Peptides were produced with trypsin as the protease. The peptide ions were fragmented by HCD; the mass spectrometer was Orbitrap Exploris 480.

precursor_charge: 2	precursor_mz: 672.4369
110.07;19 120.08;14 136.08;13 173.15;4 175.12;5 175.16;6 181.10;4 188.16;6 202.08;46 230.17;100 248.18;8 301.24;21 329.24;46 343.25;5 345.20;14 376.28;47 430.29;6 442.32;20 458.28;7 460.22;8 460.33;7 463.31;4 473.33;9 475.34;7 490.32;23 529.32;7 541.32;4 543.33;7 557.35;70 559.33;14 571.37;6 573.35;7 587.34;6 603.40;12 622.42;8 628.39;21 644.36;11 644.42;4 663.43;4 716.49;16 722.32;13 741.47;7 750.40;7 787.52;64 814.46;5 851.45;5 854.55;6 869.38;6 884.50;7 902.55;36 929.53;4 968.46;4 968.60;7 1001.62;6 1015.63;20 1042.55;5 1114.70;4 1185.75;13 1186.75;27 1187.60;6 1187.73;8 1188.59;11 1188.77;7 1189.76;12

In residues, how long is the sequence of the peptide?
Peptide length = 8 residues.

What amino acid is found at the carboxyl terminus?
Lysine, written K.

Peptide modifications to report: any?
Yes. Modification entry: a TMT 6/10/11-plex tag on the N-terminus, deamidation on N3 and a TMT 6/10/11-plex tag on K8.

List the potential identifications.
1) [TMT6plex]-VIN[Deamidated]ALINK[TMT6plex] | high, 99%

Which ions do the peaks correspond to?
230.17 = whole tag | 557.35 = b3 | 787.52 = y5 | 376.28 = y1 | 329.24 = b1 | 902.55 = y6 | 490.32 = y2 | 301.24 = a1 | 628.39 = b4 | 442.32 = b2 | 1015.63 = y7 | 716.49 = y4 | 603.40 = y3 | 741.47 = b5 | 968.60 = b7 | 854.55 = b6 | 663.43 = precursor-H2O++

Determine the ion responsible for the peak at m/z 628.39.
m/z 628.39 represents b4, namely the first 4 residues (VINA), charge 1+.

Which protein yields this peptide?
Deoxyguanosinetriphosphate triphosphohydrolase (EU348_08215, A0A411DU02, Chryseobacterium indologenes), residues 309 to 316 (shared; other genes: 3).

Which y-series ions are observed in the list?
y1, y2, y3, y4, y5, y6 and y7.

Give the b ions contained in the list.
b1, b2, b3, b4, b5, b6 and b7.